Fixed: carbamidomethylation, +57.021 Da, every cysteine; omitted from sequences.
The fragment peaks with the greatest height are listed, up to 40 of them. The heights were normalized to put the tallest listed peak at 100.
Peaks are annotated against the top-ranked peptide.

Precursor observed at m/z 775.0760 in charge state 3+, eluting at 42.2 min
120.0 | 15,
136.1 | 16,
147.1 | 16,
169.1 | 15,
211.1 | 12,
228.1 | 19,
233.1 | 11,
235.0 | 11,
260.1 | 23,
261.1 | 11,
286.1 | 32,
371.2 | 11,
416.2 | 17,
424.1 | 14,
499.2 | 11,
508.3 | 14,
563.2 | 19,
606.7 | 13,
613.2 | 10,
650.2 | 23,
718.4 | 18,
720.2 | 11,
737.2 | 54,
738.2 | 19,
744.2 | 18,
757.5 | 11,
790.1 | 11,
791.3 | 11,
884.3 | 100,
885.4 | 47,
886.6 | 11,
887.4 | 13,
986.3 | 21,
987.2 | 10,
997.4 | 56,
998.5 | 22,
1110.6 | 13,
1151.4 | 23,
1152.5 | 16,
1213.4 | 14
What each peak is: 884.3: y8+; 997.4: y9+; 737.2: y7+; 885.4: y8+ iso1; 650.2: y6+; 260.1: y2+; 998.5: y9+ iso1; 738.2: y7+ iso1; 563.2: y5+; 228.1: b2+; 416.2: y4+; 147.1: y1+; 120.0: imm. F; 424.1: b4+; 508.3: b5-NH3+; 1213.4: b11+; 1110.6: y10+; 211.1: b2-NH3+; 371.2: b7++; 499.2: y9++; 720.2: b13++ or y7-NH3+
Candidates:
#1 LNPVTTDDDLEIIFSSFGVLK	0.99
Modifications: none
Calculated monoisotopic mass: 2322.1995 Da
Mass error: +2.9 ppm
Bond coverage: 12 of 20
Protein: Peptidyl-prolyl cis-trans isomerase (Ppil4, Q9XYZ6)
Observed mass: 2322.206 Da
Residues whose order the peaks leave open: L1-N2, P3-V4, T5-D7, D8-E11, G18-V19

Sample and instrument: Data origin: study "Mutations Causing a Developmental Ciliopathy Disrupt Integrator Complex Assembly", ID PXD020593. The study's record names Drosophila melanogaster and Homo sapiens. Recorded for this sample: strain: S2. Protease: trypsin. Note that the instrument was Orbitrap Fusion. Fragment m/z values are accurate only to about 0.5.